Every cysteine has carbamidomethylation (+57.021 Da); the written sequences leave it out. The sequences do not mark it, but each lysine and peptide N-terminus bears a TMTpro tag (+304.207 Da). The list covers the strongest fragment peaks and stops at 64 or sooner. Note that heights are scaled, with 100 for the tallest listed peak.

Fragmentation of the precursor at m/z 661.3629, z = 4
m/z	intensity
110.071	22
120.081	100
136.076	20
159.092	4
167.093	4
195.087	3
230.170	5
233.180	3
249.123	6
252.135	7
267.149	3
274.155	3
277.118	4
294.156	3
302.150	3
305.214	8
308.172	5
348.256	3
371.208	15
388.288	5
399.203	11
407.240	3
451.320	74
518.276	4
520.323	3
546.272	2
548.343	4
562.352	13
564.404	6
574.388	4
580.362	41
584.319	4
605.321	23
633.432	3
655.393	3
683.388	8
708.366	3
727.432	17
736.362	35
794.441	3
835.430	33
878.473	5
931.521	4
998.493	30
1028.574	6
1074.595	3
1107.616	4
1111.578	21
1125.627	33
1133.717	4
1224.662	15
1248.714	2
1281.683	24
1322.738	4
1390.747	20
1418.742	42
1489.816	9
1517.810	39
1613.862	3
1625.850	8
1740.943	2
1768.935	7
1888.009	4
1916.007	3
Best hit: NGEMVYIIGHVPPGFFEK
Posterior probability: 99%
Chemical formula: C112[13C]14H190N24[15N]4O31S | Calculated monoisotopic mass: 2641.4224 Da | Intensity explained: 86% | Bonds covered: 15 of 17 | From protein: Acid sphingomyelinase-like phosphodiesterase (Smpdl3b, Q4V7D9) | Location: 227-244 | Protein's organism: Rattus norvegicus | Order not shown by the fragments: N1-E3
Identified fragments:
H immonium: 110.071
F immonium: 120.081
Y immonium: 136.076
int. GH-CO: 167.093
int. GH: 195.087
int. FE-CO: 249.123
int. PPG: 252.135
int. FE: 277.118
int. GHV: 294.156
int. PGF: 302.150
whole tag: 305.214
int. IGH: 308.172
int. PPGF: 399.203
int. IGHV: 407.240
y1: 451.320
int. PPGFF: 546.272
y2-H2O: 562.352
y2: 580.362
b3: 605.321
a4: 708.366
y3: 727.432
b4: 736.362
b5: 835.430
y5: 931.521
b6: 998.493
y6: 1028.574
y7-H2O: 1107.616
b7: 1111.578
y7: 1125.627
b8: 1224.662
b9: 1281.683
a10: 1390.747
b10: 1418.742
a11: 1489.816
b11: 1517.810
a14: 1740.943
b14: 1768.935
a15: 1888.009
b15: 1916.007

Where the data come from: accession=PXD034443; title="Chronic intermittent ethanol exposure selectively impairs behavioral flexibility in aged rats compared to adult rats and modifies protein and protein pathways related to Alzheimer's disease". The sample originates from Rattus norvegicus. Experimental condition: material: hippocampus; time: aged (70 weeks old at start); tmt mix: ethanol gavage and water gavage rats; fraction: 11. The protease here was trypsin. MS instrument: Q Exactive HF.